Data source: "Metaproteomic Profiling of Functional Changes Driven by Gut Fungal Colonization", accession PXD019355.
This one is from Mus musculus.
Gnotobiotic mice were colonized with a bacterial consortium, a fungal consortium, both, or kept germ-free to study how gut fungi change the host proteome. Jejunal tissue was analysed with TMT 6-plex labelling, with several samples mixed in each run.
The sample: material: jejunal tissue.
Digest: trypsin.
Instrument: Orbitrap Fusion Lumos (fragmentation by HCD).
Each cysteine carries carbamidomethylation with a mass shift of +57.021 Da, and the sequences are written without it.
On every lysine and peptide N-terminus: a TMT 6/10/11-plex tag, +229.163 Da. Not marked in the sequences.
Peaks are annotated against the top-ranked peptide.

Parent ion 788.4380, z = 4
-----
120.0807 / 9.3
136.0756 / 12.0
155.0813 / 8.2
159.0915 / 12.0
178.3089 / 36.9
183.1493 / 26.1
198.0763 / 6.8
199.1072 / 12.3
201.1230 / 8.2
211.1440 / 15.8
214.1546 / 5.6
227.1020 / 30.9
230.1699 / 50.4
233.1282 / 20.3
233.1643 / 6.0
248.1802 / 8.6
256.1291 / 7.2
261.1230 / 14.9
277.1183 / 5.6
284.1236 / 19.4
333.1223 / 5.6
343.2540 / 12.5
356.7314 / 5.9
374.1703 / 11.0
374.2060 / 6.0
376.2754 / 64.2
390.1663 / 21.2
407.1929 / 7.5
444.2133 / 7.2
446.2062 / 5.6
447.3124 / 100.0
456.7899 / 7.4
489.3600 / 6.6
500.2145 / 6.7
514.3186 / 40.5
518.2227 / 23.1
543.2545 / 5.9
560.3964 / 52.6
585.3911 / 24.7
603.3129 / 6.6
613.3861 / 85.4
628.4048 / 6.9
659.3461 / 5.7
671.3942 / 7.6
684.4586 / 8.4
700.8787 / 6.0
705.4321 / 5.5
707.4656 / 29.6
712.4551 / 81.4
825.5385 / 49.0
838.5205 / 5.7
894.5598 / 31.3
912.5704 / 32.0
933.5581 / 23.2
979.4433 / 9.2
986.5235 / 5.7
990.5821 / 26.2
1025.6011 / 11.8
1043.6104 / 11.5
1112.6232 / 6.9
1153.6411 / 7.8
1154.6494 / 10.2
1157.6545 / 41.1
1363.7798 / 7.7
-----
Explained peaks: y2 = 447.31, b4 = 613.39, b5 = 712.46, y1 = 376.28, y3 = 560.40, intact tag = 230.17, b6 = 825.54, b9 = 1157.65, b3 = 514.32, b7 = 912.57, b7-H2O = 894.56, int PE = 227.10, y4 = 707.47, y7 = 990.58, int LP-CO = 183.15, a4 = 585.39, y6 = 933.56, int PYEQ = 518.22, int PYE = 390.17, int PY-CO = 233.13, int GPE = 284.12, int LP = 211.14, int PY = 261.12, b1 = 343.25, int PE-CO = 199.11, imm(Y) = 136.08, b8-H2O = 1025.60, b8 = 1043.61, int PEF = 374.17, y8+i = 1154.65, imm(F) = 120.08, a5 = 684.46, int IS = 201.12, int GP = 155.08, y8 = 1153.64, y10 = 1363.78, int PIY = 374.21, int EF = 277.12, int SMN = 333.12, int ISMN = 446.21
Putative peptide: IGNVVISMNPYEQLPIYGPEFIAK
Conf.: almost certain
PTMs: only the fixed ones
Theoretical neutral mass: 3149.7241 Da
Mass error: -0.4 ppm
Protein's organism: Mus musculus
Order taken from the database: G2-N3, P10-L14, P15-I16, P19-E20